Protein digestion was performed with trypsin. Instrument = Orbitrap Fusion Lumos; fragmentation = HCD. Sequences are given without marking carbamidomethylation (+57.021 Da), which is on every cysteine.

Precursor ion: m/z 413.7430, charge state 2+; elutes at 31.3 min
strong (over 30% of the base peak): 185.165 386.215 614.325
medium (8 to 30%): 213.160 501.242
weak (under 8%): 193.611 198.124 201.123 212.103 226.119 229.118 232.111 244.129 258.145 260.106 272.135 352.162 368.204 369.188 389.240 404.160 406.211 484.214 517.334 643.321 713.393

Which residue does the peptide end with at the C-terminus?
Arginine (R)

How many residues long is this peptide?
Residues: 7.

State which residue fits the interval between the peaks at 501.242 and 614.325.
The spacing comes out at 113.083. That corresponds to leucine or isoleucine (L/I), residue mass 113.084.

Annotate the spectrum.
{"386.215": "y3 +PNR", "501.242": "y4 +D", "614.325": "y5 +I", "713.393": "y6 +V", "213.160": "b2 +LV", "272.135": "y2-NH3", "368.204": "y3-H2O", "369.188": "y3-NH3", "484.214": "y4-NH3", "185.165": "a2", "201.123": "internal ID-CO", "212.103": "internal PN", "229.118": "internal ID"}

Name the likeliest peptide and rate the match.
1. LVIDPNR (firm, 99%)

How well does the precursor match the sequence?
The theoretical value, m/z 413.7427, yields a relative error of +0.7 ppm.

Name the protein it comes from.
NADH-ubiquinone oxidoreductase-like protein (CTHT_0063510, G0SEF0, Chaetomium thermophilum), residues 35 to 41.

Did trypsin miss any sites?
Missed sites: 0.